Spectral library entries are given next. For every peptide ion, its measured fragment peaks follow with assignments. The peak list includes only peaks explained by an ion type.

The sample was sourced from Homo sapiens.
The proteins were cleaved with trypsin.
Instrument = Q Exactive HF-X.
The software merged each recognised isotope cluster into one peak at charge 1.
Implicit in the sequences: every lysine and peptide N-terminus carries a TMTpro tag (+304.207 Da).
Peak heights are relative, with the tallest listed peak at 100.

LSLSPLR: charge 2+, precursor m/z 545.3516
112.087=7 imm(R-NH3) | 157.109=3 y1-H2O | 158.093=11 y1-NH3 | 175.119=69 y1 | 271.176=8 y2-NH3 | 288.203=7 y2 | 305.214=24 cleaved tag | 368.230=33 y3-NH3 | 385.256=14 y3 | 390.305=5 a1
418.299=15 b1 | 455.261=9 y4-NH3 | 472.289=6 y4 | 505.332=15 b2 | 585.372=5 y5 | 590.421=3 a3 | 600.405=3 b3-H2O | 618.415=14 b3 | 672.404=12 y6 | 677.453=5 a4
687.437=12 b4-H2O | 705.448=27 b4 | 1089.697=100 p
Estimated probability: 0.99

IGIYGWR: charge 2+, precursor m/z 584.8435
112.087=13 imm(R-NH3) | 136.076=40 imm(Y) | 157.108=5 y1-H2O | 158.092=33 y1-NH3 | 159.092=71 imm(W) | 175.119=100 y1 | 305.214=32 cleaved tag | 334.176=5 GIY internal | 344.171=22 y2-NH3 | 361.198=9 y2
390.303=20 a1 | 391.197=9 GIYG internal | 401.193=18 y3-NH3 | 407.171=7 YGW internal | 418.219=12 y3 | 418.298=34 b1 | 475.320=38 b2 | 560.410=19 a3 | 564.257=29 y4-NH3 | 581.283=16 y4
588.405=37 b3 | 694.367=4 y5 | 734.360=9 y6-NH3 | 751.388=32 y6 | 751.466=11 b4 | 808.491=21 b5 | 1168.680=69 p
Estimated probability: 0.99

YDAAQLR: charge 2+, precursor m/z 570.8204
112.087=7 imm(R-NH3) | 136.076=8 imm(Y) | 158.093=19 y1-NH3 | 175.119=67 y1 | 258.109=4 DAA internal | 271.140=8 AAQ internal | 271.176=10 y2-NH3 | 288.203=8 y2 | 305.214=11 cleaved tag | 386.166=3 DAAQ internal
399.236=5 y3-NH3 | 416.261=3 y3 | 468.279=6 b1 | 487.299=6 y4 | 558.336=100 y5 | 583.306=23 b2 | 626.346=3 a3 | 654.343=27 b3 | 656.337=4 y6-NH3 | 673.364=7 y6
697.385=4 a4 | 725.380=22 b4 | 825.441=4 a5 | 853.439=12 b5 | 1140.635=44 p
Estimated probability: 0.99